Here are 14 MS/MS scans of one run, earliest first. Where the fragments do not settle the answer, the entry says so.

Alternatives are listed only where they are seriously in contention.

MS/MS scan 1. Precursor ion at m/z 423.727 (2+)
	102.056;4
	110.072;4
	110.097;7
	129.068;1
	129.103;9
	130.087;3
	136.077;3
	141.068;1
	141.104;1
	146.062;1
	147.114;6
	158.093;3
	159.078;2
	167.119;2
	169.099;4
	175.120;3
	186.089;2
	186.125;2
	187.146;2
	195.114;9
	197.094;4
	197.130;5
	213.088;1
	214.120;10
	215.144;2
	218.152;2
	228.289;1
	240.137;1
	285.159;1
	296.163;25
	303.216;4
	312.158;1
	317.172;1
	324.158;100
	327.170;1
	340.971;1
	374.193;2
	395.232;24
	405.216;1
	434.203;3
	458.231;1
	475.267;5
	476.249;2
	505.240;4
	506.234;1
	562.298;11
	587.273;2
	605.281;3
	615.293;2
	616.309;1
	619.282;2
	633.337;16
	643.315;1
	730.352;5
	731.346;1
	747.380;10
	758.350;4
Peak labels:
147.114	y1
303.216	y2
475.267	y4
562.298	y5
633.337	y6
317.172	y6++
747.380	y7
374.193	y7++
214.120	b2
285.159	b3
129.103	y1-H2O
130.087	y1-NH3
616.309	y6-NH3
730.352	y7-NH3
197.094	b2-NH3
186.125	a2
Assignment: VNASGDRK
Confidence in the match: near certain
Other contenders: n/a

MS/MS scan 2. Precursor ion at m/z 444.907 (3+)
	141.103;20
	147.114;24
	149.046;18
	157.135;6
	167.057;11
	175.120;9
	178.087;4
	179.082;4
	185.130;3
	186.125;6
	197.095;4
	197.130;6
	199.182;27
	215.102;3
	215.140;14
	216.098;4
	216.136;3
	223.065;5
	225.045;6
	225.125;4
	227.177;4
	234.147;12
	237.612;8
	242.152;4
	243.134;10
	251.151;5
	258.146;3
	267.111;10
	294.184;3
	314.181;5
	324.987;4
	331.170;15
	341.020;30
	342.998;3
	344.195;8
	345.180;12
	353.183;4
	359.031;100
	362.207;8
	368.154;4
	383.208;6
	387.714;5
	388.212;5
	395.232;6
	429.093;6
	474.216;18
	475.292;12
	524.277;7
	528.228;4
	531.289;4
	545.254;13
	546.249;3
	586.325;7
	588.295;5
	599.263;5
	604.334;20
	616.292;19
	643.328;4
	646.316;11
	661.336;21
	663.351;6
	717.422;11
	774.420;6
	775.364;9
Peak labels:
147.114	y1
234.147	y2
362.207	y3
475.292	y4
604.334	y5
717.422	y6
186.125	b1
314.181	b2
474.216	b3
237.612	b3++
545.254	b4
616.292	b5
216.136	y2-H2O
344.195	y3-H2O
345.180	y3-NH3
586.325	y5-H2O
528.228	b4-NH3
599.263	b5-NH3
588.295	a5
Assignment: (cam)-KQC(cam)AAIEIQSK
Confidence in the match: toss-up
Other contenders: K(cam)QC(cam)AAIEIQSK - toss-up

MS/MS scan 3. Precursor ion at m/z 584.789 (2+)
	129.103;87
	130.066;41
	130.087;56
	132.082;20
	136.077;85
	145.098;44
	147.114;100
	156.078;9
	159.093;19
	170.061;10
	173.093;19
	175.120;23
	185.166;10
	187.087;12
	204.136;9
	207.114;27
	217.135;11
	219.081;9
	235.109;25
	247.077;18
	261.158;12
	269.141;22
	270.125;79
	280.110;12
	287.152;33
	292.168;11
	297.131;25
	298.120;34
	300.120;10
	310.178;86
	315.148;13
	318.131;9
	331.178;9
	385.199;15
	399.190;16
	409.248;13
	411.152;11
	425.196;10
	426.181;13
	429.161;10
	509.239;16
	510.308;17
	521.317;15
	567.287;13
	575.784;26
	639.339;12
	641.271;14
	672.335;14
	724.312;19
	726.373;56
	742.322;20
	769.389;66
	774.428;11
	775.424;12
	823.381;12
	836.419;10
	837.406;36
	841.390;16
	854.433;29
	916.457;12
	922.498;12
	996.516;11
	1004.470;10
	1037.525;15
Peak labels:
147.114	y1
310.178	y2
409.248	y3
639.339	y5
726.373	y6
854.433	y7
315.148	b2
129.103	y1-H2O
130.087	y1-NH3
292.168	y2-H2O
836.419	y7-H2O
837.406	y7-NH3
298.120	b2-NH3
425.196	b3-H2O
426.181	b3-NH3
641.271	b5-H2O
742.322	b6-H2O
841.390	b7-H2O
287.152	a2
575.784	precursor-H2O++
300.120	internal SET-H2O
318.131	internal SET
136.077	Imm-Y
159.093	Imm-W
Assignment: QWQSETVYK
Confidence in the match: near certain
Other contenders: n/a

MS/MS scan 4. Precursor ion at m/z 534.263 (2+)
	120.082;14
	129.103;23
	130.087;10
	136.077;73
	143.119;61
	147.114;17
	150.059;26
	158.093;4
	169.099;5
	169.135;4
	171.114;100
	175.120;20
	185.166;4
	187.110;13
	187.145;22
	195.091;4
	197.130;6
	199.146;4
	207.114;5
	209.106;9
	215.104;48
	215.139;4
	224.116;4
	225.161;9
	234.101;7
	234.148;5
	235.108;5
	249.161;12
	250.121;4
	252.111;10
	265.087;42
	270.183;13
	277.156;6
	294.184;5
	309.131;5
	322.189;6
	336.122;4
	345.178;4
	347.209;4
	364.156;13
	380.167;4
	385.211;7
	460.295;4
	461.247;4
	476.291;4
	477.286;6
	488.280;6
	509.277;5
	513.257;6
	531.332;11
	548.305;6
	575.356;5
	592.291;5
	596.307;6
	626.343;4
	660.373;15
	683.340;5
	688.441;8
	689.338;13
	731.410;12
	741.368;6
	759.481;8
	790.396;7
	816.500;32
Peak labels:
175.120	y1
347.209	y3
460.295	y4
531.332	y5
660.373	y6
731.410	y7
336.122	b3
158.093	y1-NH3
136.077	Imm-Y
Assignment: GDYAEAITAR selected as M+1
Confidence in the match: likely
Other contenders: n/a

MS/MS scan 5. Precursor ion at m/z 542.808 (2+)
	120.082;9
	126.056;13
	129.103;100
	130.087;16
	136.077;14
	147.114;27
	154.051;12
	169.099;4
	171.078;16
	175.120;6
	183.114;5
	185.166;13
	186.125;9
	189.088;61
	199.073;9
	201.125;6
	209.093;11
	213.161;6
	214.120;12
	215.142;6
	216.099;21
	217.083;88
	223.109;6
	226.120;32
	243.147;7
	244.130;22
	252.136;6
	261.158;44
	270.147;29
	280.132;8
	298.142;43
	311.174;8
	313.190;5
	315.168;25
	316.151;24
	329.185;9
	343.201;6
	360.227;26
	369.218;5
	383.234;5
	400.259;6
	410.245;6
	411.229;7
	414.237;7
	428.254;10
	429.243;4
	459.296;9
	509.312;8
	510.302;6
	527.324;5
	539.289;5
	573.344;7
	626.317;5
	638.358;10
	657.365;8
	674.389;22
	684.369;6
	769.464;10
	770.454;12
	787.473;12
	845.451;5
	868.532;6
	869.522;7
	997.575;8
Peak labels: none
Assignment: none found

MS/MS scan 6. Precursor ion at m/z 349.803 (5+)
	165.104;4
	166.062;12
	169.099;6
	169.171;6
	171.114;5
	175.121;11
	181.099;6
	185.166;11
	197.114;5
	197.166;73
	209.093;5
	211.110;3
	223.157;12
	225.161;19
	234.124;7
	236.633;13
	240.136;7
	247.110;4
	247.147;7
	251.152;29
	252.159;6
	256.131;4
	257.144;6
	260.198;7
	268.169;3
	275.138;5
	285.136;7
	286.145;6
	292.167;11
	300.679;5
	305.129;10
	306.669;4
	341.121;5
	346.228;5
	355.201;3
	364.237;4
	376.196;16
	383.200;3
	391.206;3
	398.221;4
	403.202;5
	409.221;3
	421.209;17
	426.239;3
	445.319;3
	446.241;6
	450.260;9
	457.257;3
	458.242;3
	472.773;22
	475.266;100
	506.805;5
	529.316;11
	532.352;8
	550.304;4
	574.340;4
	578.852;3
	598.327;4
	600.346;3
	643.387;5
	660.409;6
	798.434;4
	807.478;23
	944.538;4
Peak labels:
260.198	y2
445.319	y3
223.157	y3++
532.352	y4
660.409	y5
807.478	y6
944.538	y7
472.773	y7++
529.316	y8++
578.852	y9++
292.167	b2
421.209	b3
211.110	b3++
643.387	y5-NH3
275.138	b2-NH3
403.202	b3-H2O
286.145	b5-H2O++
598.327	b10-H2O++
268.169	internal PAV
355.201	internal KEP
398.221	internal IHF
426.239	internal KEPA
Assignment: YKEPAVIHFQSK(cam)LK
Confidence in the match: very likely
Other contenders: n/a

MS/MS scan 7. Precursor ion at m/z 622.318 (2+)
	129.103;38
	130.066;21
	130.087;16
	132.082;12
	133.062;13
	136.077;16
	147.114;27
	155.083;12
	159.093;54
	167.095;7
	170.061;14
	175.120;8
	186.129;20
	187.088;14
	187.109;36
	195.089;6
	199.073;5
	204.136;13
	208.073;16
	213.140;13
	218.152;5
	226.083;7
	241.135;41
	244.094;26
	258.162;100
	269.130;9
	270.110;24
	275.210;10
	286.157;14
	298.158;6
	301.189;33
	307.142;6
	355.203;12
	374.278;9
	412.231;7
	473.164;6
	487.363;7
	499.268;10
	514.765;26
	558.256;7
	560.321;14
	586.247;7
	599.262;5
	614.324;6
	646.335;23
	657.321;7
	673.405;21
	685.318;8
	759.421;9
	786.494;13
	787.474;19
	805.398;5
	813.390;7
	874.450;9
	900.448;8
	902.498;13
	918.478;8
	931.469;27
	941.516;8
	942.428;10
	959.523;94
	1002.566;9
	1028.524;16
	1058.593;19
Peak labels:
147.114	y1
218.152	y2
412.231	y4
499.268	y5
646.335	y6
759.421	y7
874.450	y8
931.469	y9
1028.524	y10
514.765	y10++
129.103	y1-H2O
130.087	y1-NH3
813.390	b8-H2O
187.109	a2
270.110	internal PGD
Assignment: DVPGDIFSGHAK selected as M+1
Confidence in the match: near certain
Other contenders: n/a

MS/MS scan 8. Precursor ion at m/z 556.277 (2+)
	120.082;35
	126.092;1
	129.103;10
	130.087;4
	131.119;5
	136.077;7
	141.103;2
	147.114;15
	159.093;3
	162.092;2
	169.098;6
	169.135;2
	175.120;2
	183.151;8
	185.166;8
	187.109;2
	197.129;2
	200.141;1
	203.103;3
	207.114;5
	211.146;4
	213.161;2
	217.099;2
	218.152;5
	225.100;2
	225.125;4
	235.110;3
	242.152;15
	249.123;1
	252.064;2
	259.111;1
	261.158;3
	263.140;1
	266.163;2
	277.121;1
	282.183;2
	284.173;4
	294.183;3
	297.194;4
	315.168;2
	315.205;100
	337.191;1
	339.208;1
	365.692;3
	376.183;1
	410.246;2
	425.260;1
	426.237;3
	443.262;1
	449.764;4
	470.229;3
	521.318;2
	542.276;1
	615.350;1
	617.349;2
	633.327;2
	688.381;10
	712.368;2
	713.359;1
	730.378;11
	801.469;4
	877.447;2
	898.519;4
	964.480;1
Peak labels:
147.114	y1
261.158	y2
376.183	y3
633.327	y5
730.378	y6
365.692	y6++
877.447	y7
964.480	y8
235.110	b2
129.103	y1-H2O
130.087	y1-NH3
712.368	y6-H2O
217.099	b2-H2O
207.114	a2
470.229	internal PSK(ac)D
120.082	Imm-F
126.092	Imm-K(ac)-NH3
Assignment: FSFPSK(ac)DNK
Confidence in the match: very likely
Other contenders: n/a

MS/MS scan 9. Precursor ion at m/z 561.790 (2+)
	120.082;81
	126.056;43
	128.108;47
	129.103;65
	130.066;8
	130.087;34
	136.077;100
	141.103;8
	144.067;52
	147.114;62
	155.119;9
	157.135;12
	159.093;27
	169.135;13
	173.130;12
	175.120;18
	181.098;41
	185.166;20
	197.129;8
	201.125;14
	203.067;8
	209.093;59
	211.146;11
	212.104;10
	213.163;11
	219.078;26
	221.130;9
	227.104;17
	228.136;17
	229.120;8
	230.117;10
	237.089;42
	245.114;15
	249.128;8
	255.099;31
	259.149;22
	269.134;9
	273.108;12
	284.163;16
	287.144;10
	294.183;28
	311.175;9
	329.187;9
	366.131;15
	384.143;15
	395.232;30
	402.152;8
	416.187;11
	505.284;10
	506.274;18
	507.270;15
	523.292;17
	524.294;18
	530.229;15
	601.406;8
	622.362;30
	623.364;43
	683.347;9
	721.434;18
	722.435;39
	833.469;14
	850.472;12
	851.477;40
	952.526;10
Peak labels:
147.114	y1
294.183	y2
395.232	y3
523.292	y4
622.362	y5
721.434	y6
850.472	y7
273.108	b2
402.152	b3
129.103	y1-H2O
130.087	y1-NH3
505.284	y4-H2O
255.099	b2-H2O
384.143	b3-H2O
144.067	a1
245.114	a2
311.175	internal VQT-H2O
329.187	internal VQT
120.082	Imm-F
Assignment: (ac)-ETEVVQTFK
Confidence in the match: likely
Other contenders: n/a

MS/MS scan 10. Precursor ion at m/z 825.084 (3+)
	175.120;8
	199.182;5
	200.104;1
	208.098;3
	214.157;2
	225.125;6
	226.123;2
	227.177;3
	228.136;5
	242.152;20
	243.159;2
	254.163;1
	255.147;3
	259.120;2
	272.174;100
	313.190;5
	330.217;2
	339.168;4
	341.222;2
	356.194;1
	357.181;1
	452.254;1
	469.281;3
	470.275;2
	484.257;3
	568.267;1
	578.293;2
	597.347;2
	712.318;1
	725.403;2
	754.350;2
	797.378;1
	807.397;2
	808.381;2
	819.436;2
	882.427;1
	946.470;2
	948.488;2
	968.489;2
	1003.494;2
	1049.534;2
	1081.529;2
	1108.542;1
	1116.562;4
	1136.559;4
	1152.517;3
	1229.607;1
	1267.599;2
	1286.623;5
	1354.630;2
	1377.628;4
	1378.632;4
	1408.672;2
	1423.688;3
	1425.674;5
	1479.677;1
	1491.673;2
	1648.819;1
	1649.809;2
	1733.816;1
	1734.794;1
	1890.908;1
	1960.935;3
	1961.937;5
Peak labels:
175.120	y1
272.174	y2
484.257	y4
597.347	y5
725.403	y6
968.489	y8
1229.607	y10
1286.623	y11
1423.688	y12
1116.562	y19++
242.152	b2
313.190	b3
469.281	b4
254.163	y2-H2O
255.147	y2-NH3
225.125	b2-NH3
452.254	b4-NH3
214.157	a2
200.104	internal QA
226.123	internal PQ
228.136	internal AK(fo)
339.168	internal LEN-H2O
341.222	internal AK(fo)L
356.194	internal QAK(fo)
357.181	internal LEN
Assignment: LQAK(fo)LENPQHGNFNEQLPDPR
Confidence in the match: very likely
Other contenders: n/a

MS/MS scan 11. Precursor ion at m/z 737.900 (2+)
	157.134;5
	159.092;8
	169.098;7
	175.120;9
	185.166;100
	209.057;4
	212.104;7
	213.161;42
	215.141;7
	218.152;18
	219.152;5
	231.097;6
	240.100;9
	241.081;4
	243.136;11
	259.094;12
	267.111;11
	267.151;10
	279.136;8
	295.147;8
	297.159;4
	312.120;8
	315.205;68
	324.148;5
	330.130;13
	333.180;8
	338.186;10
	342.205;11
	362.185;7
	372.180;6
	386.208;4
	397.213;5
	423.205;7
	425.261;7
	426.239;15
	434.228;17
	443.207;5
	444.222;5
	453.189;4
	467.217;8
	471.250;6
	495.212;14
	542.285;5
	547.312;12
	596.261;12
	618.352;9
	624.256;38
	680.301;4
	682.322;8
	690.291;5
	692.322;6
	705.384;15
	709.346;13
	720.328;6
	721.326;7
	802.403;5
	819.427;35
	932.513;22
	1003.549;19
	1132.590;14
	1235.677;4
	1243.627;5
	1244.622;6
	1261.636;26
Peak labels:
218.152	y2
333.180	y3
434.228	y4
547.312	y5
618.352	y6
705.384	y7
819.427	y8
932.513	y9
1003.549	y10
1132.590	y11
1261.636	y12
213.161	b2
342.205	b3
471.250	b4
542.285	b5
802.403	y8-NH3
1243.627	y12-H2O
185.166	a2
215.141	internal LT
231.097	internal EE-CO
241.081	internal EE-H2O
243.136	internal IE
259.094	internal EE
312.120	internal EEA-H2O
330.130	internal EEA
372.180	internal IEE
386.208	internal AINS
1244.622	y12-H2O M+1
Assignment: VIEEAINSALTDAK selected as M+1
Confidence in the match: near certain
Other contenders: n/a

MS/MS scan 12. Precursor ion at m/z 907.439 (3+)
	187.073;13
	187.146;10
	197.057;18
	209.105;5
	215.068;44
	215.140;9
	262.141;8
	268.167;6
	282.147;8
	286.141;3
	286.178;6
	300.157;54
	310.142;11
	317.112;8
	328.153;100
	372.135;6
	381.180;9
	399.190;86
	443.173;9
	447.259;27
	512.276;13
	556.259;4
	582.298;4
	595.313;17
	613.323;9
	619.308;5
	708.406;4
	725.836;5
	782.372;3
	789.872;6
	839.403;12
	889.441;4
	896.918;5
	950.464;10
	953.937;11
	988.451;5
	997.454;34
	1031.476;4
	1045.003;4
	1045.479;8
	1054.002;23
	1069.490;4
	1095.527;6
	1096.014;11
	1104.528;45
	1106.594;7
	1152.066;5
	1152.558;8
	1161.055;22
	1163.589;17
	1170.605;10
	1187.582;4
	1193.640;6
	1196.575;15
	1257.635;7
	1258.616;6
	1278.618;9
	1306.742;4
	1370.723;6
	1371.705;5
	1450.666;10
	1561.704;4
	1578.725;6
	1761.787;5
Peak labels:
262.141	y2
447.259	y4
619.308	y6
782.372	y7
950.464	y9
1163.589	y11
582.298	y11++
1278.618	y12
1450.666	y14
725.836	y14++
1578.725	y15
789.872	y15++
839.403	y16++
896.918	y17++
953.937	y18++
997.454	y19++
1054.002	y20++
1104.528	y21++
1561.704	y15-NH3
988.451	y19-H2O++
1045.479	y20-NH3++
1096.014	y21-NH3++
317.112	internal SND
Assignment: D(cam)GLAVTLSNDVQGDDGRPAYGDGKDK
Confidence in the match: long shot
Other contenders: (cam)-DGLAVTLSNDVQGDDGRPAYGDGKDK - long shot

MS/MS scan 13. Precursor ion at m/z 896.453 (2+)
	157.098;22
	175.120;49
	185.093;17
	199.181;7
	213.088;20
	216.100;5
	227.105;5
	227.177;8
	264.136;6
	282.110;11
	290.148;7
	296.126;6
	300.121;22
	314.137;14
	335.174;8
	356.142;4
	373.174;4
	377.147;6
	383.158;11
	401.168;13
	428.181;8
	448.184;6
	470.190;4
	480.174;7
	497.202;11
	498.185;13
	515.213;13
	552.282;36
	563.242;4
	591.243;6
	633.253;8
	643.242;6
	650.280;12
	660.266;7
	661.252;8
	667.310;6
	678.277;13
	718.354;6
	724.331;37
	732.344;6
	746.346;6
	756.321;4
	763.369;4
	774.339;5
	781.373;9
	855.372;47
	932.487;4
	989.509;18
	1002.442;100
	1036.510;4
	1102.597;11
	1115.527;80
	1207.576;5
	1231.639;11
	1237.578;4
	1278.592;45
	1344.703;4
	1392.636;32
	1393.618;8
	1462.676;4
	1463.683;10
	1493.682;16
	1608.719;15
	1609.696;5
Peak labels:
175.120	y1
290.148	y2
718.354	y7
932.487	y9
989.509	y10
1102.597	y11
1231.639	y12
377.147	b3
448.184	b4
Assignment: FNDALELGTIVNASGDR
Confidence in the match: very likely
Other contenders: n/a

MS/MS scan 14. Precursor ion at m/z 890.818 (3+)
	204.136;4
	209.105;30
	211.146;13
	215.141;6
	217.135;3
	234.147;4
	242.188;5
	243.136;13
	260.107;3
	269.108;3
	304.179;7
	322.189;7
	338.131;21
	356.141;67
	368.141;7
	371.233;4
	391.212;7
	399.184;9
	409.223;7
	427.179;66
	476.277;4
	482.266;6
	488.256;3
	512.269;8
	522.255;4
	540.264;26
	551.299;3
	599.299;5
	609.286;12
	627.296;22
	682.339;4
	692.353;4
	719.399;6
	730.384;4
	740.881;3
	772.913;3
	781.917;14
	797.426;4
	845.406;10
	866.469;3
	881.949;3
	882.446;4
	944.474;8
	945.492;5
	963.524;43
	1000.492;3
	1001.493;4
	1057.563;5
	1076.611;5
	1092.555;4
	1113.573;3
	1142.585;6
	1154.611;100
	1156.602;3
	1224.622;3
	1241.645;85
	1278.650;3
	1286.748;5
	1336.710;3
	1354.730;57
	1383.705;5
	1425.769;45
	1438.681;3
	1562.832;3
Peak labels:
234.147	y2
476.277	y4
719.399	y7
866.469	y8
963.524	y9
482.266	y9++
1076.611	y10
1286.748	y12
242.188	b2
371.233	b3
1142.585	b9
1383.705	b12
692.353	b12++
740.881	b13++
797.426	b14++
1278.650	b11-H2O
Assignment: LKEWIDKNDPGSPLIPFSGVLESK selected as M+1
Confidence in the match: very likely
Other contenders: n/a

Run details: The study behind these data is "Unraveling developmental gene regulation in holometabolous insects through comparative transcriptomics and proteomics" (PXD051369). The sample derives from Bombyx mori. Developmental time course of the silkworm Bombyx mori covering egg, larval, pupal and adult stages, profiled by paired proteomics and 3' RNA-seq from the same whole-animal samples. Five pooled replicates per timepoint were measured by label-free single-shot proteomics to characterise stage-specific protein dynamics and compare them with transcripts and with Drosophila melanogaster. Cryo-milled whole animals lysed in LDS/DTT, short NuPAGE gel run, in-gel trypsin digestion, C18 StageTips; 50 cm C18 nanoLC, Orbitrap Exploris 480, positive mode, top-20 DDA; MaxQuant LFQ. Experimental condition: material: whole animal; time: egg, freshly laid (white); stage: egg. Protein digestion was performed with trypsin. Instrument used: Orbitrap Exploris 480. Fragmentation used: HCD.